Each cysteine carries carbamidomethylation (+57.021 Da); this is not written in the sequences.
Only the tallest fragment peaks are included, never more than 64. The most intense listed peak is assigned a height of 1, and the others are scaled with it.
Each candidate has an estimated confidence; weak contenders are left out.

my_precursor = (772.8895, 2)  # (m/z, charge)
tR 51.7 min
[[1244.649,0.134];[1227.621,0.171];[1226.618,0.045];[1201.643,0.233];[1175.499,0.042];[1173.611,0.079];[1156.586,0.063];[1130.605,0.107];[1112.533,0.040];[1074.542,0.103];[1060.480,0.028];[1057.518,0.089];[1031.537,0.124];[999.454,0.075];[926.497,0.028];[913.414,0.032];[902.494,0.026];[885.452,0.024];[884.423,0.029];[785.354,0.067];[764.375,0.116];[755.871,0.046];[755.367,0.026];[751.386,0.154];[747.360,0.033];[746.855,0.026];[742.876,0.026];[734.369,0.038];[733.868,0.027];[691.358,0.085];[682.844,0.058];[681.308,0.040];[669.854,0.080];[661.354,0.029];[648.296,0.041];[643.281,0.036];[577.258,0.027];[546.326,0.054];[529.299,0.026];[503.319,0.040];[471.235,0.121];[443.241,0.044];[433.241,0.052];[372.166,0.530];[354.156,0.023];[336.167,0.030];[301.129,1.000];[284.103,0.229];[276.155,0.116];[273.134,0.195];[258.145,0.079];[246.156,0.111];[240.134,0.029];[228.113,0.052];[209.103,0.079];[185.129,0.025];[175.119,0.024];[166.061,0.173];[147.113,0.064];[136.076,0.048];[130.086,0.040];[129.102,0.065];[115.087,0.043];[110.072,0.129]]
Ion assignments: y1 at 147.113, y2 at 276.155, y3 at 433.241, y4 at 546.326, y5 at 661.354, y7 at 902.494, y9 at 1074.542, y10 at 1173.611, y11 at 1244.649, y12^2 at 691.358, b2 at 301.129, b3 at 372.166, b4 at 471.235, b6 at 643.281, b8 at 884.423, b9 at 999.454, b10 at 1112.533, y1-H2O at 129.102, y1-NH3 at 130.086, y2-H2O at 258.145, y4-NH3 at 529.299, y7-NH3^2 at 443.241, y9-NH3 at 1057.518, y10-NH3 at 1156.586, y11-NH3 at 1227.621, y12-NH3^2 at 682.844, b3-H2O at 354.156, a2 at 273.134, p-NH3^2 at 764.375, int HA at 209.103, immonium H at 110.072, immonium Y at 136.076
Interpretation: YHAVGDQLDLR(+0.98)EK - 99%
Elemental formula: C67H105N19O23
Cleavages seen: 10 of 12
Source protein: Envoplakin (EVPL, Q92817)
Residues: 731-743
Taxon: Homo sapiens

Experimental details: organism=Homo sapiens. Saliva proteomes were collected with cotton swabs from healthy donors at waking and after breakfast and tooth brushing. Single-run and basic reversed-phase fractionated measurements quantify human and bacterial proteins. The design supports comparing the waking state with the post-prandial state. Digestion of the proteins employed trypsin. For these spectra the fragmentation method was HCD.